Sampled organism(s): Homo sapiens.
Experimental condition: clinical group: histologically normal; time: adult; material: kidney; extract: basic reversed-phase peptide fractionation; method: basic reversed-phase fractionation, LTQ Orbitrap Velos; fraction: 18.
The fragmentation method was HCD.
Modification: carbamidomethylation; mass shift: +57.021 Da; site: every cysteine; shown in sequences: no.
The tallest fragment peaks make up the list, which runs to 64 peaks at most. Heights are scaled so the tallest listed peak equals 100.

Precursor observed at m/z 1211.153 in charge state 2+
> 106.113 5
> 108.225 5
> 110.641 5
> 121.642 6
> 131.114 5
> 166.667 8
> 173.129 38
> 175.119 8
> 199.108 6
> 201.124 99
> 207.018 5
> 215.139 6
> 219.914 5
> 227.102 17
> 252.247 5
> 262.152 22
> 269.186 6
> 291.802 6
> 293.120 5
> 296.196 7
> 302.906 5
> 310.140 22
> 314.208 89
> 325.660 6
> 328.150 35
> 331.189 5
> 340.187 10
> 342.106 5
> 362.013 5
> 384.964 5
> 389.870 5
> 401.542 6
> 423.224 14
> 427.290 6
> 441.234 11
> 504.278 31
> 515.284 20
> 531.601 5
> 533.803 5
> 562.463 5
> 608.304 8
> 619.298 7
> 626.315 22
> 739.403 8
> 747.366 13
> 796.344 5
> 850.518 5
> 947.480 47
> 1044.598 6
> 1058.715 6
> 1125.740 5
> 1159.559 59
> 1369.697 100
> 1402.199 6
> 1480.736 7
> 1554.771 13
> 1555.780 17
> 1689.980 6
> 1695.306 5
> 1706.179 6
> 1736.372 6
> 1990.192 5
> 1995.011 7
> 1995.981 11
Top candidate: TVLLPETLGQPLPDTVQDLESR (prob. 99%)
PTMs: none
Calculated monoisotopic mass: 2420.2799 Da
Matched intensity: 76%
Bond coverage: 12 of 21
Source protein: Solute carrier family 22 member 6 (SLC22A6, Q4U2R8)
Species: Homo sapiens
Residues whose order the peaks leave open: T1-V2, P5-L8, G9-Q10, P11-L12, P13-D14, T15-V16, L19-E20
Annotation: 173.129: a2+, 175.119: y1+, 199.108: int PE-CO, 201.124: b2+, 215.139: int TL, 227.102: int PE, 262.152: y2+, 296.196: b3-H2O+, 310.140: int PET-H2O, 314.208: b3+, 328.150: int PET, 340.187: int LPE, 423.224: int PLPD, 427.290: b4+, 441.234: int LPET, 504.278: y4+, 619.298: y5+, 626.315: int PETLGQ, 747.366: y6+, 947.480: y8+, 1159.559: y10+, 1369.697: y12+, 1480.736: y13-NH3+, 1554.771: y14+, 1555.780: y14+ isotope, 1995.011: y18+